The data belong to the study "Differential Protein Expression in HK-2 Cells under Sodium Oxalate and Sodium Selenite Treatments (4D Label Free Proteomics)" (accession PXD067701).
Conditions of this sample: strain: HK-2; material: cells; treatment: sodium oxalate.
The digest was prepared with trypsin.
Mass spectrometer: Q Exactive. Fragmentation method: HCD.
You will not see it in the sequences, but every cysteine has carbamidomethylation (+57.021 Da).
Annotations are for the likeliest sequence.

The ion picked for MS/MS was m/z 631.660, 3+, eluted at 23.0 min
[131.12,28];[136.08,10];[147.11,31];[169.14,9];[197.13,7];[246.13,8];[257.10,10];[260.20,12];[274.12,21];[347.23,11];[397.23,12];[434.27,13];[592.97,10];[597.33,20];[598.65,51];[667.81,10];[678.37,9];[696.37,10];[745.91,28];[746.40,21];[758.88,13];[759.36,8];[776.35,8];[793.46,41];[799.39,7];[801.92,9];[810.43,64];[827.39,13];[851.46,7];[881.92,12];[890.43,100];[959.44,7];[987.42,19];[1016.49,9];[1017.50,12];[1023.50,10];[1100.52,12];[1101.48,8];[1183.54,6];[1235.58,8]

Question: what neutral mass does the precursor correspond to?
Multiplying (m/z − 1.00728) by 3 gives a neutral mass of 1891.958 Da.

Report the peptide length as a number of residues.
16 residues long.

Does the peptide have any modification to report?
Negative.

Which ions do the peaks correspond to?
147.11 (y1 +K), 260.20 (y2 +L), 347.23 (y3 +S), 434.27 (y4 +S), 597.33 (y5 +Y), 793.46 (y7 +PV), 397.23 (y7 2+), 696.37 (y12 2+), 745.91 (y13 2+ +V), 810.43 (y14 2+ +E), 890.43 (y15 2+ +C), 274.12 (b2 +IC), 1100.52 (b9), 801.92 (y14-NH3 2+), 881.92 (y15-NH3 2+), 246.13 (a2), 169.14 (int. PV-CO), 197.13 (int. PV), 136.08 (imm. Y)

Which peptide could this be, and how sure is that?
ICEVRPCGQPVYSSLK
ID confidence: 99%